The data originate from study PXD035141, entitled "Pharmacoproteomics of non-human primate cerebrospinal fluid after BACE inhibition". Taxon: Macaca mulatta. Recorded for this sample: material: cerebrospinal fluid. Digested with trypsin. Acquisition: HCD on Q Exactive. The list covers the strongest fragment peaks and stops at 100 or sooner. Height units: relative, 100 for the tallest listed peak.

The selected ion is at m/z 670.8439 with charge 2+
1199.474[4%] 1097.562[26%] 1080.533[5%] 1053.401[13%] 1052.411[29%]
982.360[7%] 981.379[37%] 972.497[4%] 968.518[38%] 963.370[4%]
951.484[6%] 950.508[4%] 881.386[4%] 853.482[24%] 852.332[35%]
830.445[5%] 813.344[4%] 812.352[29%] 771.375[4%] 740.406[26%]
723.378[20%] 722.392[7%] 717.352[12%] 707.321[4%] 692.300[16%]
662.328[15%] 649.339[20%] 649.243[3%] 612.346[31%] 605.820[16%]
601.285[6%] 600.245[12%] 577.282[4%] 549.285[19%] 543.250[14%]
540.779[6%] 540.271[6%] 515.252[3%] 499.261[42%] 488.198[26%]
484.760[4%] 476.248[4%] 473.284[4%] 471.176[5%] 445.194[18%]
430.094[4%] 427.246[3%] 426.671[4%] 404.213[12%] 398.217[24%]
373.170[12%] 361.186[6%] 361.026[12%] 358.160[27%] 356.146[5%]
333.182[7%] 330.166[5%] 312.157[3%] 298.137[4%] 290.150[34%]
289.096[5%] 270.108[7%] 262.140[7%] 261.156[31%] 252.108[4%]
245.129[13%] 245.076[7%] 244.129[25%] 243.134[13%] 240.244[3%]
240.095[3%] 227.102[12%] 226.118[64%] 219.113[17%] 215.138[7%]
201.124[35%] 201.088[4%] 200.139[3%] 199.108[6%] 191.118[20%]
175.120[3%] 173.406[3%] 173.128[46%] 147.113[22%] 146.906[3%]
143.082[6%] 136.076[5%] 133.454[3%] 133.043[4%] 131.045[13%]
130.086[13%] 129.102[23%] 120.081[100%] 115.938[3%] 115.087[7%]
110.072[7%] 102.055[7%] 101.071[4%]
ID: [Carbamyl]-SLEDLQLTHNK
Conf.: fairly confident, 90%
Modifications: carbamylation on the N-terminus; Calculated monoisotopic mass: 1339.6732 Da; Precursor error: +0.0 ppm; Bond coverage: 10 of 10; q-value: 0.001; From protein: Lumican (LUM, F6PRP0); Protein positions: 138-148; Taxon: Macaca mulatta
Ion assignments: 101.071: imm. Q; 102.055: imm. E; 110.072: imm. H; 129.102: y1-H2O; 130.086: y1-NH3; 131.045: b1; 147.113: y1; 215.138: int. LT; 226.118: b2-H2O; 243.134: int. LE; 244.129: b2; 245.076: int. ED; 252.108: int. HN; 261.156: y2; 358.160: int. LED; 373.170: b3; 398.217: y3; 427.246: y7^2+; 476.248: y8-NH3^2+; 484.760: y8^2+; 488.198: b4; 499.261: y4; 540.271: y9-H2O^2+; 549.285: y9^2+; 601.285: b5; 605.820: y10^2+; 612.346: y5; 662.328: p-NH3^2+; 722.392: y6-H2O; 723.378: y6-NH3; 740.406: y6; 853.482: y7; 950.508: y8-H2O; 951.484: y8-NH3; 968.518: y8; 1080.533: b9; 1097.562: y9